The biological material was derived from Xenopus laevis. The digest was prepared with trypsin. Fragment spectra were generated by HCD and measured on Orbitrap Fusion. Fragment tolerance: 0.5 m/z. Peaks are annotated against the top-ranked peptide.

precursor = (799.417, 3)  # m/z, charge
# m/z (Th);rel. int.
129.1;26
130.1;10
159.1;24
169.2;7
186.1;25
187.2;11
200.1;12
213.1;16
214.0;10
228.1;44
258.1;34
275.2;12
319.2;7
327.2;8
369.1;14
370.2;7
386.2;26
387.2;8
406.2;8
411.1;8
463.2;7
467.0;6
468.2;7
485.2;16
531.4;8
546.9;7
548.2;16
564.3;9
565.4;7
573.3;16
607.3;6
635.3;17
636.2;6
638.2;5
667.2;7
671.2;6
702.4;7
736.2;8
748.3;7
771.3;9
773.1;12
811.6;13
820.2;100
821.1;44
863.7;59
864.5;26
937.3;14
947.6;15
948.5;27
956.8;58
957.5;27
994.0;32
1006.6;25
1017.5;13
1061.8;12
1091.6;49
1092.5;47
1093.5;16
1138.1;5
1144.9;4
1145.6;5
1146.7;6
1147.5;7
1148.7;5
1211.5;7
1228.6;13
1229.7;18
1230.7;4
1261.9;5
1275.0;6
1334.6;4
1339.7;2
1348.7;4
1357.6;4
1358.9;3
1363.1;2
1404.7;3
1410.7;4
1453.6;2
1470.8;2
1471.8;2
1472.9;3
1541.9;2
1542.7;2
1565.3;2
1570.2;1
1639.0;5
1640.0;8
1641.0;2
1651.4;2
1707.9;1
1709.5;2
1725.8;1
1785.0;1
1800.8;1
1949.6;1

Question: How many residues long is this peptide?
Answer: The peptide has 23 residues.

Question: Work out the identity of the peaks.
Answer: y1-H2O (129.1) | y2-H2O (200.1) | b3 (258.1) | b4-NH3 (369.1) | b4 (386.2) | b4 13C (387.2) | y4 (406.2) | y5 (463.2) | b5-NH3 (468.2) | b5 (485.2) | y6 (564.3) | y7 (635.3) | y7 13C (636.2) | y14++ (736.2) | y8 (748.3) | y15++ (771.3) | y16++ (820.2) | y17++ (863.7) | y18-H2O++ (947.6) | y18++ (956.8) | y11 (1091.6) | y12 (1228.6) | y13-NH3 (1339.7) | y14 (1470.8) | y17 (1725.8)

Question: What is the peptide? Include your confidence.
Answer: SAVQVWSPANQHPVFLATGTSAK
Match probability: 0.99
Alternative assignments: nothing close

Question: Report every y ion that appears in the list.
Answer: y4, y5, y6, y7, y8, y11, y12, y14, y15, y16, y17 and y18.

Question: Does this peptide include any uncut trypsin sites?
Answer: None were missed.